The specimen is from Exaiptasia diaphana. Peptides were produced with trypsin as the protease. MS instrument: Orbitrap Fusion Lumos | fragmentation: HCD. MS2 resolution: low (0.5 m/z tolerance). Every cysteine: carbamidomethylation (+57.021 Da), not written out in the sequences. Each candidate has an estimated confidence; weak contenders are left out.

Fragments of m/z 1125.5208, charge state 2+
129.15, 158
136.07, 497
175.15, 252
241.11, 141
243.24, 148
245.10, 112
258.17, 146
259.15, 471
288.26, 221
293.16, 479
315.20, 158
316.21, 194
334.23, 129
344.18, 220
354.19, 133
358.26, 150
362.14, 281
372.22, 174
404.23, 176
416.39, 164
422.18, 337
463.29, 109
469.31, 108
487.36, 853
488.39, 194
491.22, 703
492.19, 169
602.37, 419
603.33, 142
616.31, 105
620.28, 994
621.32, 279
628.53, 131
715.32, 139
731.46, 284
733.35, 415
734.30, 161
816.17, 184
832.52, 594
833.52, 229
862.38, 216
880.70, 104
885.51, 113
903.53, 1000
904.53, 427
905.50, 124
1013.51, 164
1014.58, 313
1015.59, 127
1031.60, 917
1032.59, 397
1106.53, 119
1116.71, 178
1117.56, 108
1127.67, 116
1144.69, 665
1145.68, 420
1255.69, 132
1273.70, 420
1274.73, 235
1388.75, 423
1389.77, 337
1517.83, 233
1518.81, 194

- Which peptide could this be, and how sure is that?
  [Gln->pyro-Glu]-QSYEELEDELQATEDAKLR (prob. 99%)

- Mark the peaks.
  y1 175.15 | y2 288.26 | y3 416.39 | y4 487.36 | y5 602.37 | y6 731.46 | y7 832.52 | y8 903.53 | y9 1031.60 | y10 1144.69 | y11 1273.70 | y12 1388.75 | y13 1517.83 | y14^2 816.17 | y15^2 880.70 | b3 362.14 | b4 491.22 | b5 620.28 | b6 733.35 | b7 862.38 | b9 1106.53 | y4-H2O 469.31 | y8-H2O 885.51 | y9-H2O 1013.51 | y9-NH3 1014.58 | y10-NH3 1127.67 | y11-H2O 1255.69 | y11-H2O^2 628.53 | b3-H2O 344.18 | b6-H2O 715.32 | a3 334.23 | a4 463.29 | prec-H2O^2 1116.71 | imm(Y) 136.07 | y4 M+1 488.39 | b4 M+1 492.19 | b5 M+1 621.32 | b6 M+1 734.30 | y7 M+1 833.52 | y8 M+1 904.53 | y9-NH3 M+1 1015.59 | y9 M+1 1032.59 | y10 M+1 1145.68 | y11 M+1 1274.73 | y12 M+1 1389.77 | y13 M+1 1518.81

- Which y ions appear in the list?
  y1, y2, y3, y4, y5, y6, y7, y8, y9, y10, y11, y12, y13, y14 and y15.

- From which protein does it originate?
  Uncharacterized protein (A0A913XA20), residues 1542 to 1560.